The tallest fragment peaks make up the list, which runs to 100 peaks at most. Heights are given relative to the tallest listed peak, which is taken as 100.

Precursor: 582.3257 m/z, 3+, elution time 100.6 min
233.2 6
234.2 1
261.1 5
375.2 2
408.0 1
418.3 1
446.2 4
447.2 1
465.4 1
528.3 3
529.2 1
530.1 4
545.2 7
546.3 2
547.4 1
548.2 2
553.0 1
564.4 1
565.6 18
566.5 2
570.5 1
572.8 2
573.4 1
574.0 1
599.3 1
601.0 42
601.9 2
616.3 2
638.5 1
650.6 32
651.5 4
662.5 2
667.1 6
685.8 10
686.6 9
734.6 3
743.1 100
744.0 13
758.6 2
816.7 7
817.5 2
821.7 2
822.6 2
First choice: LFNAVAAEDLIVKEGR
Estimated confidence: 0.99
Other contenders: none found
Modifications: none
Monoisotopic mass: 1743.9519 Da
Mass error: +1.9 ppm
Explained intensity: 78%
Protein's organism: Pisum sativum
Observed mass: 1743.955 Da
Residues whose order the peaks leave open: E8-R16
Assigned peaks:
ion	m/z
a2	233.2
b2	261.1
b4	446.2
b4+i	447.2
b5-17	528.3
b5-17+i	529.2
y9^2	530.1
b5	545.2
b5+i	546.3
y10^2	565.6
y11^2	601.0
b6	616.3
y12^2	650.6
y13^2	685.8
y14^2	743.1
y15^2	816.7

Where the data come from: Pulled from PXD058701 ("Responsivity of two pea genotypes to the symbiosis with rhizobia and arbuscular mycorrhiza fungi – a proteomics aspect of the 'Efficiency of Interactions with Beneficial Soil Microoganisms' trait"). Sample organism: Lathyrus oleraceus. The enzyme used for digestion was trypsin. These are CID spectra acquired on LTQ Orbitrap. The fragment scans are low resolution (about ±0.5 m/z).